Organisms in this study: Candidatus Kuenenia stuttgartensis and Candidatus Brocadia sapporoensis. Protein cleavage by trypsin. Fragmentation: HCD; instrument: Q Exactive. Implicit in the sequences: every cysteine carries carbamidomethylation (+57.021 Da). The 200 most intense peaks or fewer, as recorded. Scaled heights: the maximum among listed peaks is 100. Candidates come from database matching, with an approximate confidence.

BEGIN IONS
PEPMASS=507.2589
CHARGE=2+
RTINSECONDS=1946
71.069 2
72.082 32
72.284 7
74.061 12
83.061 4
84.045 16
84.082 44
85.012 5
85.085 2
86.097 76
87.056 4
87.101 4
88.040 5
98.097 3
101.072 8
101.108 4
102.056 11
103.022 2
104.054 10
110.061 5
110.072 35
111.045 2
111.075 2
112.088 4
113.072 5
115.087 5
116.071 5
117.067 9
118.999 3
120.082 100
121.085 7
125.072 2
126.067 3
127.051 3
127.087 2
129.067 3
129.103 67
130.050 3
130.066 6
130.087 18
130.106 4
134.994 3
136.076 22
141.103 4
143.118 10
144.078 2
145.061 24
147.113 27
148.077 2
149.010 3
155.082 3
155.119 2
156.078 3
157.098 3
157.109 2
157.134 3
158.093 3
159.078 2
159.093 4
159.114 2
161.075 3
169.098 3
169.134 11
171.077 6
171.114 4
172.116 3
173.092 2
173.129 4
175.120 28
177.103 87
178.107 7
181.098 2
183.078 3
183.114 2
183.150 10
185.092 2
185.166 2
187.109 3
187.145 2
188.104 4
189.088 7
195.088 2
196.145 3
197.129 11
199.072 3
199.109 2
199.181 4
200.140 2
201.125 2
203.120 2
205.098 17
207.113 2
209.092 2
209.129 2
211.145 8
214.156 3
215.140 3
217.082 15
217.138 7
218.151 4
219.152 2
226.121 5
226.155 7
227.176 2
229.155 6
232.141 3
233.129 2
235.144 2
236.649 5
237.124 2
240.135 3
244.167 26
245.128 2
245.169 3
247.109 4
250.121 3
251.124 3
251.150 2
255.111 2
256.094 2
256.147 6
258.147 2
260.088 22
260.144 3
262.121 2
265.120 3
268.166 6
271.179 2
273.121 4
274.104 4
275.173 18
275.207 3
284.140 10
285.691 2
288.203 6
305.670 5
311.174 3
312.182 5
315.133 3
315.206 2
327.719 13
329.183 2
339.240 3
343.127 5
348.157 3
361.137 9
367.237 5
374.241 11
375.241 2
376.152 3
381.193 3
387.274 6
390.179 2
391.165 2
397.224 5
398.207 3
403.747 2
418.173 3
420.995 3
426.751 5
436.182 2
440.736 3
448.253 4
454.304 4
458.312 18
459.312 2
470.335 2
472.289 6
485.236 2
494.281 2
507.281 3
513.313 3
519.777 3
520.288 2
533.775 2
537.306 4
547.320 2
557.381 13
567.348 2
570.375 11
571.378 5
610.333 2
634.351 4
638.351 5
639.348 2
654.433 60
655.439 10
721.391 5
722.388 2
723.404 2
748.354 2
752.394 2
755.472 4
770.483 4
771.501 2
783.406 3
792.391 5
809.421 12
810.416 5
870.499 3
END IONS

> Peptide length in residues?
A total of 10 residues.

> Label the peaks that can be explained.
72.082 → immonium V
74.061 → immonium T
84.082 → immonium K-NH3
85.085 → immonium K-NH3 iso1
87.056 → immonium N
101.108 → immonium K
120.082 → immonium F
121.085 → immonium F iso1
129.103 → y1-H2O
130.087 → y1-NH3
136.076 → immonium Y
147.113 → y1
177.103 → a2
178.107 → a2 iso1
200.140 → y2-H2O
201.125 → y2-NH3
205.098 → b2
218.151 → y2
255.111 → int GNT-H2O
258.147 → y3-NH3
262.121 → b3
273.121 → int GNT
275.173 → y3
374.241 → y4
375.241 → y4 iso1
436.182 → int GNTY
537.306 → y5
638.351 → y6
752.394 → y7
792.391 → y8-NH3
809.421 → y8

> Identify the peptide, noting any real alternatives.
GFGNTYVGAK, confident, 99%